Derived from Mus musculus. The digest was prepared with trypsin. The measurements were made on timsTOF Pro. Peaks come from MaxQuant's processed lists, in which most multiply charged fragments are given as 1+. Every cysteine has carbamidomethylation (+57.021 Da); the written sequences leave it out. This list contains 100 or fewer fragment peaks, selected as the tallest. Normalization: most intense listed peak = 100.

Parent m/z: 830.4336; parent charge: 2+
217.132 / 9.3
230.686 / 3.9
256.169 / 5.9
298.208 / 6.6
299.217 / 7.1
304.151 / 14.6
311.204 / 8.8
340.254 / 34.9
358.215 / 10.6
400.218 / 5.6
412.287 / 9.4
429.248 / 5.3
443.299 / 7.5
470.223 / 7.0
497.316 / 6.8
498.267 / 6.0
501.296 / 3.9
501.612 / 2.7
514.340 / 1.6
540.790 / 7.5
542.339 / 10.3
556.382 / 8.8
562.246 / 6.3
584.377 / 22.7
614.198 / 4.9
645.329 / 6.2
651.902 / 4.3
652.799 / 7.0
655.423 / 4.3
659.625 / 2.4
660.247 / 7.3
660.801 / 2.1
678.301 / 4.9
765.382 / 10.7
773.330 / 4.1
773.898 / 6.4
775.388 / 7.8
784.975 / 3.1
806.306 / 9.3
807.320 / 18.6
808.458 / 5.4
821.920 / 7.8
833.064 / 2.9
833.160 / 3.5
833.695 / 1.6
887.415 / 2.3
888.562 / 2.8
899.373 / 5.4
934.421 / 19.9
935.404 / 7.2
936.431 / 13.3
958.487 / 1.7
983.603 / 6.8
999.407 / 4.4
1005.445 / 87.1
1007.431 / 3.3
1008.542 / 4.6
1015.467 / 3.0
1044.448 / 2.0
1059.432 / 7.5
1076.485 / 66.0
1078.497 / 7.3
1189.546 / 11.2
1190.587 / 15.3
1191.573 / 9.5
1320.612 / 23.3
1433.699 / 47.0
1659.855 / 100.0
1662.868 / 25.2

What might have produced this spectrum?
LLLMLAAKEDEEER
Posterior probability: 0.99
Other possibilities: -

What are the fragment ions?
y4: 562.25
y6: 806.31
y7: 934.42
y8: 1005.45
y9: 1076.49
y10: 1189.55
y11: 1320.61
y11 2+: 660.80
y12: 1433.70
y13 2+: 773.90
b3: 340.25
b5: 584.38
b6: 655.42
b9: 983.60
y5-NH3: 660.25
y13-NH3 2+: 765.38
precursor-NH3 2+: 821.92
precursor: 1659.86
int(LLM): 358.22
int(AAKE): 400.22

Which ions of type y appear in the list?
y4, y6, y7, y8, y9, y10, y11, y12 and y13.